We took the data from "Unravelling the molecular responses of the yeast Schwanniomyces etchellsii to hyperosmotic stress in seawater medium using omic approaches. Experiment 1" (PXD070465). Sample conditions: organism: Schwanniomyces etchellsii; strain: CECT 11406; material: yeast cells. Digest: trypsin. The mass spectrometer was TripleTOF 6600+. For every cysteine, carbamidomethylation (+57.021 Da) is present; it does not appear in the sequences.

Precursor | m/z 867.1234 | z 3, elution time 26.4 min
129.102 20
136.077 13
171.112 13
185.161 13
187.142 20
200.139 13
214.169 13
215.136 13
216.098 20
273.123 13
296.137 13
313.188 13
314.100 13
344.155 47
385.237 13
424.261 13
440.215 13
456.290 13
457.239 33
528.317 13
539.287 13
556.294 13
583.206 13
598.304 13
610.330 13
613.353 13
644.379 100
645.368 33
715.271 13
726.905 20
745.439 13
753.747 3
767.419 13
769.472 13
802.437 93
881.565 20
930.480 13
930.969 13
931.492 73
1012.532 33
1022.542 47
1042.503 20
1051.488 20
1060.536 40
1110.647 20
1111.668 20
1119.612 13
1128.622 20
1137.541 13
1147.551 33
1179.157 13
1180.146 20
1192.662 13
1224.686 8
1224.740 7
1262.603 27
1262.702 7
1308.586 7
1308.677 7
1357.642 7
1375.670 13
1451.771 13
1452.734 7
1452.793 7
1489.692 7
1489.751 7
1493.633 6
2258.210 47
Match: NTGALVALKEINLDSEEGTPSTAIR, 0.99
Error: -0.7 ppm
Cleavages seen: 14 of 24
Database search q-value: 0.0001
Precursor neutral mass: 2598.348 Da
Stretches of unproven order: N1-T2, A7-L8, K9-I11, G18-T19, P20-R25
Fragment matches: 644.379 y6, 802.437 y8, 931.492 y9, 344.155 b4, 1022.542 y19^2, 1060.536 y10, 457.239 b5, 1147.551 y11, 1262.603 y12, 1110.647 b11, 216.098 b2, 726.905 b14^2, 1042.503 y10-H2O, 1128.622 y21^2, 171.112 VA internal, 273.123 b3, 440.215 b5-NH3, 539.287 b6-NH3, 610.330 b7-NH3, 930.480 y17^2, 1119.612 y21-H2O^2, 1375.670 y13, 1224.686 b12, 1357.642 y13-H2O, 1452.793 b14, 1489.692 y14